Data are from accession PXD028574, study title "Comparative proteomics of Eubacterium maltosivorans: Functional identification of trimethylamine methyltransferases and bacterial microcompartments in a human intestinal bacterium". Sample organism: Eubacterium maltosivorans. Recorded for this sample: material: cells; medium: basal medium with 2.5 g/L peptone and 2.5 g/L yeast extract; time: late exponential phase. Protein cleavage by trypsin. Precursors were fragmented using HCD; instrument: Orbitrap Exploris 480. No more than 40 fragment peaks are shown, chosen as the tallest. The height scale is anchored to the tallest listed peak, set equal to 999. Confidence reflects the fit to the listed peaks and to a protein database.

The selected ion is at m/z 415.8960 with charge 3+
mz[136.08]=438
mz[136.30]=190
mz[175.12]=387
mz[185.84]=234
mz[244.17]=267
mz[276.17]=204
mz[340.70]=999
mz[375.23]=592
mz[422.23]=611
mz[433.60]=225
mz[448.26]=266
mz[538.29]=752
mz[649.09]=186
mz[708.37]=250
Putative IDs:
1) YRKPYYVTR (confident, 99%)
Mods: none
Formula: C59H88N16O14
Calculated mass: 1244.6666 Da
Error: -0.3 ppm
Explained intensity: 52%
Cleavages seen: 5 of 8
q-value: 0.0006
Species: Eubacterium maltosivorans
Observed mass: 1244.666 Da
Peak labels: immonium Y 136.08; y1 175.12; y2 276.17; y3 375.23; b3 448.26; y4 538.29; b5 708.37